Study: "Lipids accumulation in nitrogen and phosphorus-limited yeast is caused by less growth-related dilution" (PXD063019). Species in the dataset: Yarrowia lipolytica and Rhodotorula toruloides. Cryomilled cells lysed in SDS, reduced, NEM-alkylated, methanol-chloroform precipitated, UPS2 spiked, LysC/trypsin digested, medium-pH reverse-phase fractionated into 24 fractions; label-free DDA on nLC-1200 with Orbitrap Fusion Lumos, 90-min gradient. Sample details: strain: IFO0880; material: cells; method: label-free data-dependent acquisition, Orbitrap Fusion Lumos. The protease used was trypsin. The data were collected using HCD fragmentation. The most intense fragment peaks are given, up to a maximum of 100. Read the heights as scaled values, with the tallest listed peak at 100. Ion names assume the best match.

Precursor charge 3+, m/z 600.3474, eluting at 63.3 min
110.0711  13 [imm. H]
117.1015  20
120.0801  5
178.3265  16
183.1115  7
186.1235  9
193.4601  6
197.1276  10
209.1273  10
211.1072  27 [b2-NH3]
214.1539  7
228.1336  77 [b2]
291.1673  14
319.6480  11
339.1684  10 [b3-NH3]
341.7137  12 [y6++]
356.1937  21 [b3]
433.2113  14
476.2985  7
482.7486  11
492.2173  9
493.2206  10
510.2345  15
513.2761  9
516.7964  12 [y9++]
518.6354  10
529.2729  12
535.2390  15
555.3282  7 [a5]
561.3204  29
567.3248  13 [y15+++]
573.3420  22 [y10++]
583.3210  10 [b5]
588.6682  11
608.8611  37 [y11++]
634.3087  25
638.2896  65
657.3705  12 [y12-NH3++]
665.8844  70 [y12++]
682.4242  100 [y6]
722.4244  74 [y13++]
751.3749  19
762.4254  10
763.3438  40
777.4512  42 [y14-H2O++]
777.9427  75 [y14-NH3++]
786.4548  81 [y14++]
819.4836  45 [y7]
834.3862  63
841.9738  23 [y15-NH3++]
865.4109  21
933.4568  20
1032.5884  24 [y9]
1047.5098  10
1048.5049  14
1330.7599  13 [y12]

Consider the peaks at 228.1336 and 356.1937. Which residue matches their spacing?
The gap is 128.0601, which matches glutamine (Q), residue mass 128.0586.

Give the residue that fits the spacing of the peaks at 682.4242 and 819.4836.
A difference of 137.0594 is observed; it matches histidine (H), residue mass 137.0589.

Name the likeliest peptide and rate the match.
VQQLNALNVHPSILPR
How sure: 99%
Not ruled out: none
Probable co-eluting peptide: DHASVQINVAEVDESGK/3 at m/z 599.96, with y3 291.1673, y5 535.2390, b6 638.2896, b7 751.3749, y7 763.3438, y8 834.3862, b8 865.4109, y9 933.4568